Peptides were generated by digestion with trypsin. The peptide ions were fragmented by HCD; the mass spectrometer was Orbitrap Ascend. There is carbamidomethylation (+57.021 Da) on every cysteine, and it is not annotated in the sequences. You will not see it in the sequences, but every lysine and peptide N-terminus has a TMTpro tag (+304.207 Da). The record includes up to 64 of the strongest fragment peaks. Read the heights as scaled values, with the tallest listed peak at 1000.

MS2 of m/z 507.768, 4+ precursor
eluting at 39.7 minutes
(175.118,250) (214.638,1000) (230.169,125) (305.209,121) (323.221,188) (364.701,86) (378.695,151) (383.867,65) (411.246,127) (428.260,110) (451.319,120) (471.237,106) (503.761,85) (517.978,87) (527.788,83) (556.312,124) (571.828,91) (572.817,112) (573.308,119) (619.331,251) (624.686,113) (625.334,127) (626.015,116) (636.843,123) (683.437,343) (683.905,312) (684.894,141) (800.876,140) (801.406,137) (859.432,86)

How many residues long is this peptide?
It has 15 residues.

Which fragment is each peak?
y1 175.118, y3 2+ 214.638, b4 2+ 378.695, y3-NH3 411.246, b6 2+ 471.237, b7 2+ 527.788, y10 2+ 572.817, b3 619.331, y11 2+ 636.843

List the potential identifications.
{"ANEHQGIGFLNDPRR": "99%"}

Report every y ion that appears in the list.
y1, y3, y10 and y11.

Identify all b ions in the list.
b3, b4, b6 and b7.